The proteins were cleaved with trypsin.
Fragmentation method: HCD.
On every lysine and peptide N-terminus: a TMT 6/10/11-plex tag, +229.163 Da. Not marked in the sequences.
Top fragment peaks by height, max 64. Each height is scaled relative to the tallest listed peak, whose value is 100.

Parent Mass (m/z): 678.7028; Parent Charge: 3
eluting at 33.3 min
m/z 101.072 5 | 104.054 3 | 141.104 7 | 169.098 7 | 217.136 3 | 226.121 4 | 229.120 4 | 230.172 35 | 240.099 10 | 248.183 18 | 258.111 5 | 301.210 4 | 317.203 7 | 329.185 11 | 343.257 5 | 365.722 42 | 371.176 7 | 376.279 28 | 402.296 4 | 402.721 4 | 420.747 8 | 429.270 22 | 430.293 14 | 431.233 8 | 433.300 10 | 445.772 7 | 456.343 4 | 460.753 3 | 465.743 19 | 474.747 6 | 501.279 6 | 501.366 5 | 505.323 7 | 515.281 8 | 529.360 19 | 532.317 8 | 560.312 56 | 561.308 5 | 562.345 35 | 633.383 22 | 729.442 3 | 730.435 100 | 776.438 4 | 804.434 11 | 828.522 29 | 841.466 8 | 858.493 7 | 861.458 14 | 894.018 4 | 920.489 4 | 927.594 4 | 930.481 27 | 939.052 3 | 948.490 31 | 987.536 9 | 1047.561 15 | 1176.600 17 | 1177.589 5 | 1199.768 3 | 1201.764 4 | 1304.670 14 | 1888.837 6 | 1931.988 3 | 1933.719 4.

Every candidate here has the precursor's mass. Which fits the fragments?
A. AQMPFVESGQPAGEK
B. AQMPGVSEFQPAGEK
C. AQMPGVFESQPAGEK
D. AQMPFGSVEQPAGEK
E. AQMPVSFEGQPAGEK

Select D (AQMPFGSVEQPAGEK).

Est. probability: 0.99
Marked peaks:
mz,ion
376.279,y1
505.323,y2
562.345,y3
633.383,y4
730.435,y5
365.722,y5++
858.493,y6
987.536,y7
301.210,b1
429.270,b2
560.312,b3
804.434,b5
861.458,b6
948.490,b7
1047.561,b8
1176.600,b9
1304.670,b10
841.466,y6-NH3
420.747,y6-H2O++
930.481,b7-H2O
532.317,a3
776.438,a5
920.489,a7
141.104,int PA-CO
169.098,int PA
226.121,int QP
229.120,int VE
240.099,int EQ-H2O
258.111,int EQ
101.072,Q immonium
104.054,M immonium
230.172,cleaved tag